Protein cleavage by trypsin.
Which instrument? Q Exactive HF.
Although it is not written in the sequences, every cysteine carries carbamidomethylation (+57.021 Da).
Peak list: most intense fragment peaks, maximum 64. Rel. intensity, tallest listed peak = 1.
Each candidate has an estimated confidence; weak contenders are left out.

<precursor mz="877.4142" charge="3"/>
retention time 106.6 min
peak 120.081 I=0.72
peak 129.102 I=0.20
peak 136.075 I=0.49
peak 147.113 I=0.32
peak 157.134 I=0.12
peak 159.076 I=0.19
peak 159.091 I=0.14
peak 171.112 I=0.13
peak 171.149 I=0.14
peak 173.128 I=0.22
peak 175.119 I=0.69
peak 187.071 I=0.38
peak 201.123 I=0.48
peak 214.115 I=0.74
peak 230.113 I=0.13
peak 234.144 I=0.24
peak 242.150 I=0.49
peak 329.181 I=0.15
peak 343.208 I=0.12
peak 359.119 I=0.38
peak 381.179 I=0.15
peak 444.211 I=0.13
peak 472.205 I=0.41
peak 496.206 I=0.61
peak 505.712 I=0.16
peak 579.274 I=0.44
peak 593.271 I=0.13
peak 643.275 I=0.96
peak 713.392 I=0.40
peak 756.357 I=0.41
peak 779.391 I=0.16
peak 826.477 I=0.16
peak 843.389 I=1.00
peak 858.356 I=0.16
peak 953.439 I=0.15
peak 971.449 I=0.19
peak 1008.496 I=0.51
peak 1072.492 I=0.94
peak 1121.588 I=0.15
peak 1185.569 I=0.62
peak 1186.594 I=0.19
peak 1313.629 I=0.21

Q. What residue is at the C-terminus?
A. Lysine, i.e. K.

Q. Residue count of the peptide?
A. Number of residues: 25.

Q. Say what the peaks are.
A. {"147.11": "y1 +K", "234.14": "y2 +S", "381.18": "y3 +M[Oxidation]", "496.21": "y4 +D", "643.28": "y5 +F", "756.36": "y6 +I", "843.39": "y7 +S", "971.45": "y8 +Q", "1072.49": "y9 +T", "1185.57": "y10 +L", "1313.63": "y11 +Q", "187.07": "b2 +DA", "359.12": "b4 +N[Deamidated]G", "472.21": "b5 +I", "858.36": "b9", "129.10": "y1-18", "579.27": "y5-64", "779.39": "y7-64", "953.44": "y8-18", "1008.50": "y9-64", "1121.59": "y10-64", "159.08": "a2", "444.21": "a5", "171.11": "int(GI)", "173.13": "int(SL-28)", "201.12": "int(SL)", "230.11": "int(TQ)", "242.15": "int(LQ)", "329.18": "int(SLQ)", "120.08": "imm(F)"}

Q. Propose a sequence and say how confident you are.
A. DAN[Deamidated]GINSNATSASLQLTQSIFDM[Oxidation]SK [high]

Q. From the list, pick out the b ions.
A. b2, b4, b5 and b9.

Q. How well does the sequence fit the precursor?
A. The calculated m/z equals 877.4132; accordingly, the error equals +1.2 ppm.

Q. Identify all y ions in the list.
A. y1, y2, y3, y4, y5, y6, y7, y8, y9, y10 and y11.